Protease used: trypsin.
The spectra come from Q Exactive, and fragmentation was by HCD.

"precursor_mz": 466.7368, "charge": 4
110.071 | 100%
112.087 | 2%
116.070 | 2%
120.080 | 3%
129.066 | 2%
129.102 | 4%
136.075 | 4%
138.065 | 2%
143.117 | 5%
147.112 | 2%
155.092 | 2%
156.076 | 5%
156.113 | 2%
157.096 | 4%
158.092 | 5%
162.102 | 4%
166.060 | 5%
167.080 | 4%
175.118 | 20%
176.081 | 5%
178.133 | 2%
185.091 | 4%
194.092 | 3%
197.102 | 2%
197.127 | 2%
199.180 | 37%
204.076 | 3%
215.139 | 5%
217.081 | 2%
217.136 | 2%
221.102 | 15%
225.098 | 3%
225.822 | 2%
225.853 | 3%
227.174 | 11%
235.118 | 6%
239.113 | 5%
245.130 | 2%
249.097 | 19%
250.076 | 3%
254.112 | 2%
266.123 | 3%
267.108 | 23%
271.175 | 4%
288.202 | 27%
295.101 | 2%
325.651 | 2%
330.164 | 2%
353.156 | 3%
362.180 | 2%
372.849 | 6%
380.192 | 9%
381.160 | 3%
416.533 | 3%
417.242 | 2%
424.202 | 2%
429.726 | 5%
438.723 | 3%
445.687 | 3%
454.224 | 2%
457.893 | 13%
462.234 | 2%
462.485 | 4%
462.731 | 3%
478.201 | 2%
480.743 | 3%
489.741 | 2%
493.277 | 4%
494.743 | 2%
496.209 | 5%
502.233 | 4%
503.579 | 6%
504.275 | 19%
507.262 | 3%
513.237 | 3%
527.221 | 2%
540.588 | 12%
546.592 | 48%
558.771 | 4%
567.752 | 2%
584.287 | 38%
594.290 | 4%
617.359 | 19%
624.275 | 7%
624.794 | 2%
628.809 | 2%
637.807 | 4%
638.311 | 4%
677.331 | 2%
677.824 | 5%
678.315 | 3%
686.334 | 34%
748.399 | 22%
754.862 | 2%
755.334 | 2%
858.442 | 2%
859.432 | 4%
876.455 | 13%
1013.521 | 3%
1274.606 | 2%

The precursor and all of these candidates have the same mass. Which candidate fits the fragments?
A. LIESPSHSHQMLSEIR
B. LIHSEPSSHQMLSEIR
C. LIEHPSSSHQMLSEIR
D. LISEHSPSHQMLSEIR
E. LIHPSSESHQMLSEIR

C - LIEHPSSSHQMLSEIR. Matches among the b and y ions: 20 for A, 19 for B, 26 for C, 18 for D and 18 for E.

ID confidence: 0.99
Peak labels:
110.07: immonium H
546.59: y14+++
584.29: y15+++
199.18: a2
686.33: y12++
288.20: y2
267.11: int EH
748.40: y6
175.12: y1
617.36: y5
249.10: int EH-H2O
504.28: y4
457.89: y12+++
876.46: y7
227.17: b2
380.19: int IEH
624.28: int PSSSHQ
503.58: y13+++
372.85: b10+++
235.12: int HP
429.73: y7-H2O++
677.82: y12-NH3++
239.11: int EH-CO
496.21: int PSSSH
158.09: y1-NH3
638.31: y11++ isotope
157.10: int PS-CO
859.43: y7-NH3
637.81: y11++
493.28: b4
594.29: y10++
271.18: y2-NH3
167.08: int PS-H2O
558.77: b10++
462.49: precursor-NH3++++
185.09: int PS
507.26: y8++
1013.52: y8
225.10: int SH
266.12: int HQ
416.53: b11+++
462.73: precursor-NH3++++ isotope
353.16: int SHQ
417.24: y3
362.18: int IEH-H2O
677.33: y12-H2O++
217.14: int ML-CO
217.08: int SE
1274.61: y11
462.23: precursor-H2O++++
330.16: b9+++
754.86: y13++
112.09: immonium R-NH3
197.10: int SH-CO
858.44: y7-H2O
454.22: b12+++
628.81: y11-H2O++
494.74: b9++
245.13: int ML